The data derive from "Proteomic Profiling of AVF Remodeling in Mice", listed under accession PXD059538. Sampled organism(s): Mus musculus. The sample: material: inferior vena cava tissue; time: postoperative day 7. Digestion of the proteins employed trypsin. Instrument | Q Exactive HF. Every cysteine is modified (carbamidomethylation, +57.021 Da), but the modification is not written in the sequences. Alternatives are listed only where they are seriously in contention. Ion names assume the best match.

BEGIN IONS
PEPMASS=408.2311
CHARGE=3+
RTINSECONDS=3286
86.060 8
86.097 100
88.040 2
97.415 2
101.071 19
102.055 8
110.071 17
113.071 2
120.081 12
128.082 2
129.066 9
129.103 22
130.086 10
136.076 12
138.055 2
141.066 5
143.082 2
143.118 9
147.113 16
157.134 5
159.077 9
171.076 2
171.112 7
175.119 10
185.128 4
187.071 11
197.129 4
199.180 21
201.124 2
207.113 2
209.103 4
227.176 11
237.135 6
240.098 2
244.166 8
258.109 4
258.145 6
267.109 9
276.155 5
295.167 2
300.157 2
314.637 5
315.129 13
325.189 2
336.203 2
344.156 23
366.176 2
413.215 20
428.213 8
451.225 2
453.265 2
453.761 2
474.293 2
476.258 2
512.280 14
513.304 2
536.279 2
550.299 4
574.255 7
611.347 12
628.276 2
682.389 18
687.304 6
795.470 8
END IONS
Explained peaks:
86.097  L/I immonium
101.071  Q immonium
102.055  E immonium
110.071  H immonium
129.103  y1-H2O
130.086  y1-NH3
143.118  a2
147.113  y1
157.134  int IA-CO
159.077  int GE-CO
171.112  b2
185.128  int IA
187.071  int GE
207.113  y3(2+)
237.135  int VH
240.098  int EQ-H2O
258.109  int EQ
258.145  y2-H2O
267.109  int HE
276.155  y2
300.157  b3
315.129  int GEQ
336.203  int VVH
366.176  int VHE
413.215  y3
428.213  b4
453.265  y8-H2O(2+)
453.761  y8-NH3(2+)
512.280  y4
611.347  y5
682.389  y6
795.470  y7
Potential peptides:
1. LGEQIAVVHEK | confident, 99%
Modifications: none
Elemental formula: C54H91N15O17
Calculated mass: 1221.6717 Da
Source protein: Utrophin (Utrn, E9Q6R7)
Protein positions: 1920-1930
Taxon: Mus musculus
Neutral mass: 1221.671 Da